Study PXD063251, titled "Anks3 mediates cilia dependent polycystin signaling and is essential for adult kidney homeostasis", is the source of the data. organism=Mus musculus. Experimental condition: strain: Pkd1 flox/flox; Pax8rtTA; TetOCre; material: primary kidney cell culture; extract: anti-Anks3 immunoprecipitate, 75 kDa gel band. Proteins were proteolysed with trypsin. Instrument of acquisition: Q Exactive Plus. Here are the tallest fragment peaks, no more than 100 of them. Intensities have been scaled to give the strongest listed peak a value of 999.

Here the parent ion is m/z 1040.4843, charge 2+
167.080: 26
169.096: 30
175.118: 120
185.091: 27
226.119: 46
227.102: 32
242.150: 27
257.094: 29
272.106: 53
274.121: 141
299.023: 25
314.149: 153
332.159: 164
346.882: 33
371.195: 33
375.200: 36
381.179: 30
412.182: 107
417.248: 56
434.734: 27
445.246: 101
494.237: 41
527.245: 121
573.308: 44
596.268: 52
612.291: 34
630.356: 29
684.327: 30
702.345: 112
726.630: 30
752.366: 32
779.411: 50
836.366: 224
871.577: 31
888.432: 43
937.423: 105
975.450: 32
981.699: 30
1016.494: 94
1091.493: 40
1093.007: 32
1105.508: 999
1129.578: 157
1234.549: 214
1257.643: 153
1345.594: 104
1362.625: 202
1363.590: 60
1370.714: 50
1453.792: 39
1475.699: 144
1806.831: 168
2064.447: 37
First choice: LC[+57.0215]PSFLQEPATPC[+71.0371]AFGDR
Posterior probability: 0.70
Other contenders: anything else (0.30)
Measured neutral mass: 2078.954 Da
Fragment matches: 175.118 y1, 494.237 y4, 836.366 y7, 937.423 y8, 1105.508 y10, 1234.549 y11, 1362.625 y12, 1475.699 y13, 1806.831 y16, 274.121 b2, 975.450 b8, 1345.594 y12-NH3, 167.080 internal PS-H2O, 169.096 internal PA, 185.091 internal PS, 227.102 internal EP, 242.150 internal LQ, 272.106 internal PC[+71.0371], 314.149 internal PSF-H2O, 332.159 internal PSF, 445.246 internal PSFL, 702.345 internal PSFLQE